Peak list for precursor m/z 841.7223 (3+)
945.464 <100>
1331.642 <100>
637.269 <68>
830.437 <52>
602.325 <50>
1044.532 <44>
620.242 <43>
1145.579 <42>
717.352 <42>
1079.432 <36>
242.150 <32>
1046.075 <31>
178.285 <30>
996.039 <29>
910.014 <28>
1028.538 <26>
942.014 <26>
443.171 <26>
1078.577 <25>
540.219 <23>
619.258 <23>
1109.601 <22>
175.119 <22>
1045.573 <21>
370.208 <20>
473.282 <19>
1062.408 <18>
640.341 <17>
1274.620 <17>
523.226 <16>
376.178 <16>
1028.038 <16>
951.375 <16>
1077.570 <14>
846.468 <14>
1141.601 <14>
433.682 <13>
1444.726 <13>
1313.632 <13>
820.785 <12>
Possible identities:
* QDHAANPC[Carbamidomethyl]GQIGETVDLDEAVQR [almost certain, 99%]
Modified residues: carbamidomethylation on C8
Formula: C102H163N33O40S
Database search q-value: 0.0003
Order not shown by the fragments: Q1-A5, P7-G9, A20-Q22
What each peak is:
y1 175.119
y4 473.282
y5 602.325
y6 717.352
y7 830.437
y8 945.464
y9 1044.532
y10 1145.579
y11 1274.620
y12 1331.642
y13 1444.726
b5 523.226
b6 637.269
b9 951.375
b10 1079.432
b10(2+) 540.219
y12-H2O 1313.632
b6-H2O 619.258
b6-NH3 620.242
b10-NH3 1062.408
internal-QI 242.150
internal-ANPC[Carbamidomethyl] 443.171

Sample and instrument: The origin of the sample is Escherichia coli. Recorded for this sample: run type: fraction series; strain: K12; material: affinity pull-down eluate from cell lysate; genotype: SPA-tagged nusG; treatment: anti-FLAG pull-down, bait NusG; extract: sulfo-SDA crosslinked tryptic peptides, peptide size exclusion fraction; fraction: SEC fraction 08. Proteolysis was carried out with trypsin. The mass spectrometer was Orbitrap Fusion Lumos.